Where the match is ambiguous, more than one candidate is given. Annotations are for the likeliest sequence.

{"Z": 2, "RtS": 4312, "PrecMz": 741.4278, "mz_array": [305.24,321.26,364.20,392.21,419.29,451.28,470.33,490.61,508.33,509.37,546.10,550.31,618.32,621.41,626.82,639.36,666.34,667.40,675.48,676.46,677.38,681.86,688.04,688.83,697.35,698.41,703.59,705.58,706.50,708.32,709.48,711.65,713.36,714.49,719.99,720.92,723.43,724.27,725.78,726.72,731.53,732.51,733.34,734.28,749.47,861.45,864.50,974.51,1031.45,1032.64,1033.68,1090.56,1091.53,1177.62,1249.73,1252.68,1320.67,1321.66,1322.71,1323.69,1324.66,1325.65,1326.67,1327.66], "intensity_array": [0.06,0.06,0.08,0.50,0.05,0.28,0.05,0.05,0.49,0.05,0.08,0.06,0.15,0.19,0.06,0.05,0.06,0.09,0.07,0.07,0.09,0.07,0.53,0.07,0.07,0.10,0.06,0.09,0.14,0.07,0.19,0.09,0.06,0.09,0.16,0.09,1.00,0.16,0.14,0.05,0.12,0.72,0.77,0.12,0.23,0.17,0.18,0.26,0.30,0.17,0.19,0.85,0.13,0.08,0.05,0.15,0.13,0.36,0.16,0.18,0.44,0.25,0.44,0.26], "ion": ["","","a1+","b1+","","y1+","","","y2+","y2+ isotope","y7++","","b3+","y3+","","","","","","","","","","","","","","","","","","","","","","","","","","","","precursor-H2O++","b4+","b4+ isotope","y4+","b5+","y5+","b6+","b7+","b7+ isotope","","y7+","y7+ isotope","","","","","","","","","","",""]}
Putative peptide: (+304.21)-SPEDQLGK(+304.21) [almost certain]
Mods: a TMTpro tag on the N-terminus and a TMTpro tag on K8
Formula: C52[13C]14H110N12[15N]4O21
Mass error: +1.9 ppm
Intensity explained: 45%
Bond coverage: 6 of 7
Taxon: Homo sapiens
Order not fixed by the main ion series: P2-E3

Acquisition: The sample was taken from Homo sapiens. Recorded for this sample: strain: HEK293; material: streptavidin pulldown of cell lysate; extract: biotinylated proteins (BASU proximity labelling, streptavidin enrichment); mixed conditions: ZIKV sfRNA-BoxB or control RNA motif, Zika virus or mock infection. Peptides were produced with trypsin as the protease. For these measurements the instrument was Q Exactive HF and fragmentation was done by CID. The fragment scans are low resolution (about ±0.5 m/z).